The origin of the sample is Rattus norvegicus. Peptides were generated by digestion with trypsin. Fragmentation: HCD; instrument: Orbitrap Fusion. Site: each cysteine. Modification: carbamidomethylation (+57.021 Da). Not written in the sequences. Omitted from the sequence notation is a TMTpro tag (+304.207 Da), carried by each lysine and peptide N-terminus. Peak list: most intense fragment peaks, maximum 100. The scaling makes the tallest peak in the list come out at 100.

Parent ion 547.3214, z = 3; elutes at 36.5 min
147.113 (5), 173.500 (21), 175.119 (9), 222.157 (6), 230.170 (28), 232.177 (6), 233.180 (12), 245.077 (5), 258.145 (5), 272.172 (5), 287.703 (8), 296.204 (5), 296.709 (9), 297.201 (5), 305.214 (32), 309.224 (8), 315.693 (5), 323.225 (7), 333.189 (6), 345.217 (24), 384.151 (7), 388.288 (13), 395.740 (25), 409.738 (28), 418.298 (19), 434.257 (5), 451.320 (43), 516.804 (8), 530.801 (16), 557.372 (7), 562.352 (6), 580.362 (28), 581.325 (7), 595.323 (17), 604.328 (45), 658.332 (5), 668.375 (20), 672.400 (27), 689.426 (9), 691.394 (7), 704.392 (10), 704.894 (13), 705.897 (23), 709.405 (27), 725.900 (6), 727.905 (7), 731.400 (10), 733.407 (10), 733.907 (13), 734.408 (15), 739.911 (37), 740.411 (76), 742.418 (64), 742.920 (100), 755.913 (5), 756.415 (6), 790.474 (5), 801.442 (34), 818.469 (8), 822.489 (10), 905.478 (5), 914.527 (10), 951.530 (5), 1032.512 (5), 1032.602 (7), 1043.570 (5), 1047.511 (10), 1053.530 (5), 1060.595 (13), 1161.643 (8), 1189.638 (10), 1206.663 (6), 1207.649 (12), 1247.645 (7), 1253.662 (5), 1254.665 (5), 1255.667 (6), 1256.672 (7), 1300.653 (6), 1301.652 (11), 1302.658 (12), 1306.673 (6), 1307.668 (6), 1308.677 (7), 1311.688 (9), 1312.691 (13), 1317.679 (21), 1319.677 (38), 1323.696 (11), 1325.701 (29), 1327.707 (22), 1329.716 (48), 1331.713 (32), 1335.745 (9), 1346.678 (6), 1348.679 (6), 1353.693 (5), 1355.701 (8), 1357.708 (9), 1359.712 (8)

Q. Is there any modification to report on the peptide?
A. No reportable modification.

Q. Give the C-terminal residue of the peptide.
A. K = lysine.

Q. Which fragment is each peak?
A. y1 +K (451.320) | y2 +E (580.362) | y3 +E (709.405) | y4 +I (822.489) | y5 +E (951.530) | b1 +L (418.298) | b2++ +R (287.703) | b3 +D (689.426) | b3++ (345.217) | b4 +E (818.469) | b4++ (409.738) | b6 +IE (1060.595) | b6++ (530.801) | b7 +E (1189.638) | b7++ (595.323) | y2-H2O (562.352) | y3-H2O (691.394) | b2-NH3 (557.372) | b3-NH3 (672.400) | b4-NH3 (801.442) | b5-NH3 (914.527) | b6-NH3 (1043.570) | a4 (790.474) | a6 (1032.602) | a7 (1161.643) | cleaved tag (305.214)

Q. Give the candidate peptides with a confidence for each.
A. LRDEIEEK [very strong, 99%]

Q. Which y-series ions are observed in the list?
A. y1, y2, y3, y4 and y5.

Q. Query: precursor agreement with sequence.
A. Referenced to the computed m/z of 547.3219, the error is -0.9 ppm.